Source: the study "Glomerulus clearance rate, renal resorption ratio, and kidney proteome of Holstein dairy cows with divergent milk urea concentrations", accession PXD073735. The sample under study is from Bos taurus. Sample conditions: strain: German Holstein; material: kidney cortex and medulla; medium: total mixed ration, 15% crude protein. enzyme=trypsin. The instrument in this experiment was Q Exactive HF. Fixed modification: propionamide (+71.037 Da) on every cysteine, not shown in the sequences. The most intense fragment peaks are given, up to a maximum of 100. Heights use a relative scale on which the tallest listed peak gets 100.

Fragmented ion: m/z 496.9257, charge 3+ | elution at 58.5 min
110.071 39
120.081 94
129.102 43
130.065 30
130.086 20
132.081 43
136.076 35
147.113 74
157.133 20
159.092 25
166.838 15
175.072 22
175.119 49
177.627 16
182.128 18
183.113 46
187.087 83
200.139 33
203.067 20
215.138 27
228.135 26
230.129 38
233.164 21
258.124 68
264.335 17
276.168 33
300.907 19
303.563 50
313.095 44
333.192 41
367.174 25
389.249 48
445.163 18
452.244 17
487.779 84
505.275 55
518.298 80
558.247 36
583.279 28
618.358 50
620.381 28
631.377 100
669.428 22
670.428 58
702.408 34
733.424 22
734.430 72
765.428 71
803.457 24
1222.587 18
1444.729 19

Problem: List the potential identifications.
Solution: SDQNLQTALELTR, 99%

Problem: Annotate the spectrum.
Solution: 175.072 a2; 175.119 y1; 203.067 b2; 276.168 y2; 389.249 y3; 445.163 b4; 518.298 y4; 558.247 b5; 631.377 y5; 702.408 y6; 803.457 y7